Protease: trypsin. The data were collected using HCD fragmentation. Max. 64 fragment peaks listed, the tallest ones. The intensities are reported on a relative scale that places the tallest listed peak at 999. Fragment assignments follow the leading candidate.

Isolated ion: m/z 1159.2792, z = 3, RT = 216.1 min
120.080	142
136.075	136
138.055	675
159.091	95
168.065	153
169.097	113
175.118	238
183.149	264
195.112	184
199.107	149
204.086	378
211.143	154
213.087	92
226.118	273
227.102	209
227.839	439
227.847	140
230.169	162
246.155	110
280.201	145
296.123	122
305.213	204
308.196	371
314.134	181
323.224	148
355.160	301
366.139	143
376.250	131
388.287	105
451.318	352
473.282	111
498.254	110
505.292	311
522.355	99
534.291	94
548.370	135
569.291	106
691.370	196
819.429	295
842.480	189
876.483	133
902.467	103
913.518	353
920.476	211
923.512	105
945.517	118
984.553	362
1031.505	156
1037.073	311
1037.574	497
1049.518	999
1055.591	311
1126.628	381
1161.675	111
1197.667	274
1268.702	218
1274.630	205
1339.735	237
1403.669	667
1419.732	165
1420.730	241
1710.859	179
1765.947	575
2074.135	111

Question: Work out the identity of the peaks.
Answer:
ion	m/z
y1	175.118
y2	246.155
y4	473.282
y7	842.480
y8	913.518
y9	984.553
y10	1055.591
y11	1126.628
y12	1197.667
y13	1268.702
y14	1339.735
y18	1765.947
y21(2+)	1037.073
b1	376.250
b2	505.292
b3	691.370
b4	819.429
b5	920.476
b6	1049.518
b8	1274.630
b9	1403.669
b12	1710.859
b5-H2O	902.467
b6-H2O	1031.505
int PI-CO	183.149
int PP	195.112
int EP-CO	199.107
int PI	211.143
int PQ	226.118
int EP	227.102
int PES-H2O	296.123
int PPI	308.196
int PES	314.134
int EPQ	355.160
int PESLA	498.254
int PPIPE	534.291
int PESLAA	569.291
immonium W	159.091
whole tag	305.213
y21(2+) iso1	1037.574

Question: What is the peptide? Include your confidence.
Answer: [+304.2071]-AEWQTEPQEPPIPESLAAAAAAAQQLQVAR
Assignment confidence: almost certain, 99%